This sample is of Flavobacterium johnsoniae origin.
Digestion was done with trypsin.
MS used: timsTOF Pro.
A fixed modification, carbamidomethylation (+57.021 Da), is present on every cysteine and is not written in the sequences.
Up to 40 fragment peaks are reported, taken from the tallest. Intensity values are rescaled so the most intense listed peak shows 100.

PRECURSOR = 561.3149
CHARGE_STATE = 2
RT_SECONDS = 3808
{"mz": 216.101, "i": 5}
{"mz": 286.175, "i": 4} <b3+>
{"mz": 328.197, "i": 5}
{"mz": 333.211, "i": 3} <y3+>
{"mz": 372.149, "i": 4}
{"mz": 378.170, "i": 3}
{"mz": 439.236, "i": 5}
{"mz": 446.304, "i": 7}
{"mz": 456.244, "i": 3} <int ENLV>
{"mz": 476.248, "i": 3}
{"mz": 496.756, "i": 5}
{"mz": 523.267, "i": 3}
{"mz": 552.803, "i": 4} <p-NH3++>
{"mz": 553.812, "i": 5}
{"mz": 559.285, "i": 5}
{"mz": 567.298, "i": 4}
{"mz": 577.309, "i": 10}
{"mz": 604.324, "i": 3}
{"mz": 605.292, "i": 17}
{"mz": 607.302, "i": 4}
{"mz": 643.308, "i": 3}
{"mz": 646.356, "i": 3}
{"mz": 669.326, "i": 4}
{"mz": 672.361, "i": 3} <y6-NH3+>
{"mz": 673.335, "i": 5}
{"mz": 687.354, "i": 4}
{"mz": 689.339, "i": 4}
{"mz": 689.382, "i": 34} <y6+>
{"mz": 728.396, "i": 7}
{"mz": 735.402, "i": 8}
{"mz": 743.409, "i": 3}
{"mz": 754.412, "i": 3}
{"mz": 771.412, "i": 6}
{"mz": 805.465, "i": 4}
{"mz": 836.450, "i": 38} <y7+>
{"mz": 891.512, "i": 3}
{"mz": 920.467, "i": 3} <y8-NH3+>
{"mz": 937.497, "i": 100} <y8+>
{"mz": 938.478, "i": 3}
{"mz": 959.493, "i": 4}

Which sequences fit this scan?
#1 AITFENLVSK | 99%

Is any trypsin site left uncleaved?
No missed cleavages.